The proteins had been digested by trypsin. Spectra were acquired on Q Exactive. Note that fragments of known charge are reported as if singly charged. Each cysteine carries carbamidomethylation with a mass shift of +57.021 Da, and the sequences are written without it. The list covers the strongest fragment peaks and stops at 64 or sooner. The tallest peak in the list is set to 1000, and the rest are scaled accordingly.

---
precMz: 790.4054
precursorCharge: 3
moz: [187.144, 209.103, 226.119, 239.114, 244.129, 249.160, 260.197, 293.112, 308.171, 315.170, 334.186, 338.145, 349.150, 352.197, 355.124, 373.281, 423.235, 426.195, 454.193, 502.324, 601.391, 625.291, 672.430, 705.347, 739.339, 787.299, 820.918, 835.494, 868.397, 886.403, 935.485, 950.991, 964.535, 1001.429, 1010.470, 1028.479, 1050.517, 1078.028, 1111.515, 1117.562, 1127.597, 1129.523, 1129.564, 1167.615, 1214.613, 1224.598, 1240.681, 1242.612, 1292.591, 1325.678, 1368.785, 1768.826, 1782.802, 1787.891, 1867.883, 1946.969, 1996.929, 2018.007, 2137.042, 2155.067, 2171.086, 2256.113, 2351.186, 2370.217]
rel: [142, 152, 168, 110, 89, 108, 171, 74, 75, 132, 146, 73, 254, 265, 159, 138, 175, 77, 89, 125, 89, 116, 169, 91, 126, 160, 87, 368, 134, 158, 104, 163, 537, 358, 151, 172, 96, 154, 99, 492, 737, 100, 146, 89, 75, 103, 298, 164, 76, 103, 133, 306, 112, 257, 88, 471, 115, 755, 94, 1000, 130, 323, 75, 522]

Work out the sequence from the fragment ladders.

The precursor appears at m/z 790.4054 with charge 3+; its neutral mass is 2368.194 Da.

Starting from water plus a proton (19.018), the y series reads from the C-terminus:
y2 260.197: +241.179 = a mass that would fit K + L/I
y3 373.281: +113.084 = L/I
y4 502.324: +129.043 = E
y5 601.391: +99.067 = V
y6 672.430: +71.039 = A
y7 835.494: +163.064 = Y
y8 964.535: +129.041 = E
y9 1127.597: +163.062 = Y
y10 1240.681: +113.084 = L/I
y11 1368.785: +128.104 = K
y 1946.969: +578.184 = a stretch that the mass alone does not identify
y 2018.007: +71.038 = A
y 2155.067: +137.060 = H
y 2256.113: +101.046 = T
MH+ - last y ion: 113.09 = L/I

We read the b series from the N-terminus, starting from a proton (1.007):
b 352.197: +351.190 = a stretch that the mass alone does not identify
b 423.235: +71.038 = A
b 625.291: +202.056 = a mass that would fit D + S
b 739.339: +114.048 = N
b 886.403: +147.064 = F
b 1001.429: +115.026 = D
b 1129.523: +128.094 = K
b 1242.612: +113.089 = L/I
b 1768.826: +526.214 = a stretch that the mass alone does not identify
b 1867.883: +99.057 = V
b 1996.929: +129.046 = E
From: last b ion; to: whole peptide (MH+ - H2O); difference: 354.26 = a stretch that the mass alone does not identify

That gives LTHA<gap 202.056>NFDKLYEYAVEL<gap 241.179>; these steps do not settle the rest. I and L are not distinguished.

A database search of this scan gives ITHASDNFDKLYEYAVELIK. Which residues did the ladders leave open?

202.056 Da is SD, whose residues add up to 202.059.
241.179 Da is IK, whose residues add up to 241.179.
Its calculated mass is 2368.195 Da, and the precursor gives 2368.194.

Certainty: very high
Explained peaks:
mz,ion
187.144,y_3(2+)
209.103,internal HA
239.114,internal TH
244.129,internal DK
260.197,y_2
293.112,internal YE
334.186,b_3-18
352.197,b_3
373.281,y_3
423.235,b_4
502.324,y_4
601.391,y_5
625.291,b_6
672.430,y_6
739.339,b_7
835.494,y_7
868.397,b_8-18
886.403,b_8
964.535,y_8
1001.429,b_9
1078.028,y_18(2+)
1111.515,b_10-18
1127.597,y_9
1129.523,b_10
1214.613,a_11
1224.598,b_11-18
1240.681,y_10
1242.612,b_11
1368.785,y_11
1768.826,b_15
1867.883,b_16
1946.969,y_16
1996.929,b_17
2018.007,y_17
2137.042,y_18-18
2155.067,y_18
2256.113,y_19